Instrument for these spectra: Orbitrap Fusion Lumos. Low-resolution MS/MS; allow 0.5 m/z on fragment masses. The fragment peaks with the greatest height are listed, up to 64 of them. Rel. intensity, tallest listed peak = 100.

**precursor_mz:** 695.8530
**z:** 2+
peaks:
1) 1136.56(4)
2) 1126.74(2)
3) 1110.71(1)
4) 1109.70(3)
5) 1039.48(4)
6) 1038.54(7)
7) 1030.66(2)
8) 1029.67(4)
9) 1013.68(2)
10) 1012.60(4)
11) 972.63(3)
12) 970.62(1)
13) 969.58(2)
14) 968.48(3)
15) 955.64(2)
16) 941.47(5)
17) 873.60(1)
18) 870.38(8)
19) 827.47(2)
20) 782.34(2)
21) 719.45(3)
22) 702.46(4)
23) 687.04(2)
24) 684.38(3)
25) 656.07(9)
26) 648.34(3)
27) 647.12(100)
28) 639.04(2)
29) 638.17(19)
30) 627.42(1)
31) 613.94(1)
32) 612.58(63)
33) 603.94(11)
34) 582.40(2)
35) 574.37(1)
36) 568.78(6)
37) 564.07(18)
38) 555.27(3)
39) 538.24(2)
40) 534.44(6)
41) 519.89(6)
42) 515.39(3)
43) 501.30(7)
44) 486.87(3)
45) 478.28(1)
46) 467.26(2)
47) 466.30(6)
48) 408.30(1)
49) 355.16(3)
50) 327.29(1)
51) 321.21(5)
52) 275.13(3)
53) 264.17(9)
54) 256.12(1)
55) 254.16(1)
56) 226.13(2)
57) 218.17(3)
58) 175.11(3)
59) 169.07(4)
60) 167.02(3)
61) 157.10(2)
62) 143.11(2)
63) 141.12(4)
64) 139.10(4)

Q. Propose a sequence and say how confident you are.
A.
  S(+79.97)PPGPGVPRPPPR 99%

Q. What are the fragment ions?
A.
ion	m/z
y1	175.11
y4	466.30
y6	719.45
y9	972.63
y9 2+	486.87
y10	1029.67
y10 2+	515.39
y11	1126.74
y11 2+	564.07
y12 2+	612.58
y1-H2O	157.10
y6-NH3	702.46
y9-NH3	955.64
y10-NH3	1012.60
y11-NH3	1109.70
b2-H3PO4	167.02
b3-H3PO4	264.17
b4-H3PO4	321.21
b6-H2O	555.27
b7-H3PO4	574.37
b9-H3PO4	827.47
precursor-H3PO4 2+	647.12
precursor-H2O 2+	687.04
y4 M+1	467.26
y10-NH3 M+1	1013.68
y10 M+1	1030.66
y11-NH3 M+1	1110.71

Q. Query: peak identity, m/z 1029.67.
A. You are looking at y10 at m/z 1029.67, which corresponds to the last 10 residues (GPGVPRPPPR), charge 1+.

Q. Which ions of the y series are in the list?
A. y1, y4, y6, y9, y10, y11 and y12.

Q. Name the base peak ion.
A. At m/z 647.12: precursor-H3PO4 2+, corresponding to the whole peptide after loss of phosphoric acid.

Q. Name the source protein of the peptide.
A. Transmembrane protein 163 (Tmem163, Q8C996), residues 11 to 23.